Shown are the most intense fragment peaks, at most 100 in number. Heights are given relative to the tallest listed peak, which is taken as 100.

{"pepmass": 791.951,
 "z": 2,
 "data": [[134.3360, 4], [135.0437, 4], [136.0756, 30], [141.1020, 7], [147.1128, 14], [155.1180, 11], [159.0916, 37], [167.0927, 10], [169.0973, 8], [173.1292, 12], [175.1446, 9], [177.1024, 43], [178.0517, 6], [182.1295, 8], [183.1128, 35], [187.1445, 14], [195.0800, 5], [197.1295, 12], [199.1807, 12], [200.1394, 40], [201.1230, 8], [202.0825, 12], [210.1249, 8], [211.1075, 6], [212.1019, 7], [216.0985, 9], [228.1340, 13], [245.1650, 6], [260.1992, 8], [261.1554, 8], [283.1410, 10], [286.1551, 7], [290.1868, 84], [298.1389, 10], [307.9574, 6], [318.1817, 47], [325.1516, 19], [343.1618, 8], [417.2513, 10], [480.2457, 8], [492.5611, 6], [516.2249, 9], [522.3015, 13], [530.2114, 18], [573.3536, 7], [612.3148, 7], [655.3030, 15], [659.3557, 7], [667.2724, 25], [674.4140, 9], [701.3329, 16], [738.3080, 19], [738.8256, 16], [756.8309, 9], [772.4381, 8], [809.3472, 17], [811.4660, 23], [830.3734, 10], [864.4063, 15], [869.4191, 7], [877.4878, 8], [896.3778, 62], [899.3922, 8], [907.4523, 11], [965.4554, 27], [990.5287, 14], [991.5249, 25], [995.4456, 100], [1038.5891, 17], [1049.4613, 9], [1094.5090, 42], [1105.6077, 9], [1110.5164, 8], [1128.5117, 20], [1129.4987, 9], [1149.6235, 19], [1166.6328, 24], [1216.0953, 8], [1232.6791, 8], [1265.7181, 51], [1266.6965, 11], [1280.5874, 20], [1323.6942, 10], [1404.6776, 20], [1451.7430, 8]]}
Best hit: [Carbamidomethyl]-FLVQNIHTLAELK, moderate, 65%
Neutral mass: 1581.887 Da
Peak labels: y1 +K at 147.11; y2 +L at 260.20; y5 +LAE at 573.35; y6 +T at 674.41; y7 +H at 811.47; y9 +NI at 1038.59; y10 +Q at 1166.63; y11 +V at 1265.72; b2 +[Carbamidomethyl]-FL at 318.18; b3 +V at 417.25; b5 +QN at 659.36; b6 +I at 772.44; b11 at 1323.69; y10-NH3 at 1149.62; b9-H2O at 1105.61; a1 at 177.10; a2 at 290.19

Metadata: The sample originates from Mus musculus. The sample: strain: EGFP-SSC cell line; material: spermatogonial stem cell lysate; treatment: H3K9me2 peptide bait; time: 48 h differentiation co-culture; extract: biotin-streptavidin peptide pull-down, on-bead digest. Cleaved with trypsin. The data come from Orbitrap Fusion Lumos. Multiply charged fragments may be listed at their singly charged m/z, since the data were charge-deconvoluted.